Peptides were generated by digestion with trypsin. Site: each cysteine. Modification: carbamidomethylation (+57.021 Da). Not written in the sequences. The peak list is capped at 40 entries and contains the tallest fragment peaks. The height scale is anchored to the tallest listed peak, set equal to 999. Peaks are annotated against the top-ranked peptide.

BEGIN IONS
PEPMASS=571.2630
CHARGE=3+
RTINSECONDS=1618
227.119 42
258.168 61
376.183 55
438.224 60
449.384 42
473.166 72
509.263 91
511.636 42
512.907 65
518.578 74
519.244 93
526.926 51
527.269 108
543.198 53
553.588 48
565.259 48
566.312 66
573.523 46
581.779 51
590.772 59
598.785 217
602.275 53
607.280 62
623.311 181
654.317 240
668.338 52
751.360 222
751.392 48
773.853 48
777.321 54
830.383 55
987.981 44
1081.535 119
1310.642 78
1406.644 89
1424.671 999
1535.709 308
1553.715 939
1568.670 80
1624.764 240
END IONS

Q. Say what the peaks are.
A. 509.263 (y4), 623.311 (y5), 751.360 (y6), 376.183 (y6²⁺), 1081.535 (y9), 598.785 (y10²⁺), 1424.671 (y12), 1553.715 (y13), 518.578 (y13³⁺), 1624.764 (y14), 830.383 (b8), 1406.644 (y12-H2O), 1535.709 (y13-H2O), 565.259 (precursor-H2O³⁺)

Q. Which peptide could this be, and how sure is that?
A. SAEDLDKAMQNAYQK
Assignment confidence: confident, 99%